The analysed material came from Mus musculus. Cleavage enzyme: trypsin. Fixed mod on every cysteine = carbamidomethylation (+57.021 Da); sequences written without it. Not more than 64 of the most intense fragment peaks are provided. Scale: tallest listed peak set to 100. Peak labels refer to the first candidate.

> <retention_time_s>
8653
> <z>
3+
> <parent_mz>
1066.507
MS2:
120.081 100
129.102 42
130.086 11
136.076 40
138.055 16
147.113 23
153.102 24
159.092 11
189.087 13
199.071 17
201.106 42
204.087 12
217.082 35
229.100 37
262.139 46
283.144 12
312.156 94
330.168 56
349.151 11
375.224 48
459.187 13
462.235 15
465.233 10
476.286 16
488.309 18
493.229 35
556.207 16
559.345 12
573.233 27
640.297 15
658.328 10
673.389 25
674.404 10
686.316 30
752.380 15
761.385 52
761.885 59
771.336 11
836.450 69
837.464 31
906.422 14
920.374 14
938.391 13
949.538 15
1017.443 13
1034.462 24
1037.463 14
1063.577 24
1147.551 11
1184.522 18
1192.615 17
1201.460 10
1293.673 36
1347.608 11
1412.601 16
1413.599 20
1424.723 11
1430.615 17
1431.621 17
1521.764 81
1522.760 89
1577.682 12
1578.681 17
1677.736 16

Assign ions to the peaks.
147.11: y(1), 262.14: y(2), 375.22: y(3), 488.31: y(4), 559.35: y(5), 673.39: y(6), 836.45: y(7), 949.54: y(8), 1063.58: y(9), 1192.62: y(10), 1293.67: y(11), 1521.76: y(13), 761.39: y(13)^2, 217.08: b(2), 330.17: b(3), 493.23: b(4), 640.30: b(5), 771.34: b(6), 1201.46: b(10), 1430.62: b(12), 1577.68: b(13), 129.10: y(1)-H2O, 130.09: y(1)-NH3, 752.38: y(13)-H2O^2, 199.07: b(2)-H2O, 312.16: b(3)-H2O, 1412.60: b(12)-H2O, 1413.60: b(12)-NH3, 189.09: a(2), 465.23: a(4), 201.11: int(PM-CO), 229.10: int(PM), 349.15: int(YNA), 462.24: int(IYNA), 476.29: int(KTFV), 573.23: int(PMTEN), 686.32: int(PMTENI), 120.08: Imm-F, 136.08: Imm-Y, 761.89: y(13)^2 13C, 1431.62: b(12) 13C, 1522.76: y(13) 13C, 1578.68: b(13) 13C

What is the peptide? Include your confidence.
DTLYFMDDAEKTFVPMTENIYNAIIDK 0.99

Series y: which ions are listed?
y1, y2, y3, y4, y5, y6, y7, y8, y9, y10, y11 and y13.